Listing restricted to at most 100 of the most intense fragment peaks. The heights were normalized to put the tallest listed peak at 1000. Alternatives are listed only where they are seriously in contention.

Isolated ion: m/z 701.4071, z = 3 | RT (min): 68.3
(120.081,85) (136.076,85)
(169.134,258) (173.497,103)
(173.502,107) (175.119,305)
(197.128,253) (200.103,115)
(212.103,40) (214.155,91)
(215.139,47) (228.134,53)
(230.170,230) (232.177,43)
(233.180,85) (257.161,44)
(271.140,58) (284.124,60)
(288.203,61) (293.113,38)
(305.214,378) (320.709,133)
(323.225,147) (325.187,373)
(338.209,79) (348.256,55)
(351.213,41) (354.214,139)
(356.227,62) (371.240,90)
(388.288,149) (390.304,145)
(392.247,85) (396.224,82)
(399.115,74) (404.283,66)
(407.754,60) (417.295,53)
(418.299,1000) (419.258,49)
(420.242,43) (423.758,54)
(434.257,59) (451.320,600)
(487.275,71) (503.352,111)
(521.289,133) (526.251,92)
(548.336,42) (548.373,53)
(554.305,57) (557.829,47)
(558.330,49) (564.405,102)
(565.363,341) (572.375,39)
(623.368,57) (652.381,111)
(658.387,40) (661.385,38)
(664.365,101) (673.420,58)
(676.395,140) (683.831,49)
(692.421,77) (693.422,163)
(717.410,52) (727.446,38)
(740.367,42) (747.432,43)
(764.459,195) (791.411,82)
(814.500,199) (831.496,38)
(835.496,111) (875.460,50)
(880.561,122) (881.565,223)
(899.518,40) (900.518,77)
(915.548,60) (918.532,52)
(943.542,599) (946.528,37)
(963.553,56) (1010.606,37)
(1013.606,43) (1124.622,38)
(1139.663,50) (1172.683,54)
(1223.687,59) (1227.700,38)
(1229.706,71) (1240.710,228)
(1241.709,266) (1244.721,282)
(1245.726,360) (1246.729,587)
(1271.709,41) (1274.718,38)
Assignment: (tmtpro)-LPGELEPVQAAQNK(tmtpro) - 99%
PTMs: a TMTpro tag on the N-terminus and a TMTpro tag on K14
Chemical formula: C81[13C]14H158N20[15N]4O28
Theoretical neutral mass: 2101.2028 Da
Error: -1.6 ppm
Species: Rattus norvegicus
Neutral mass: 2101.199 Da
Order taken from the database: P2-G3, E4-L5, P7-V8
Peak annotations:
451.320 y1
565.363 y2
693.422 y3
764.459 y4
835.496 y5
963.553 y6
418.299 b1
572.375 b3
814.500 b5
943.542 b6
1139.663 b8
548.336 y2-NH3
676.395 y3-NH3
747.432 y4-NH3
946.528 y6-NH3
390.304 a1
915.548 a6
271.140 internal QAA
284.124 internal PGE
325.187 internal PVQ
396.224 internal PVQA
526.251 internal PGELE
305.214 cleaved tag

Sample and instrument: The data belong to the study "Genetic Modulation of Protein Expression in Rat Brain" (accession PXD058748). The sample was taken from Rattus norvegicus. Digestion of the proteins employed trypsin. Acquisition: HCD on Orbitrap Fusion.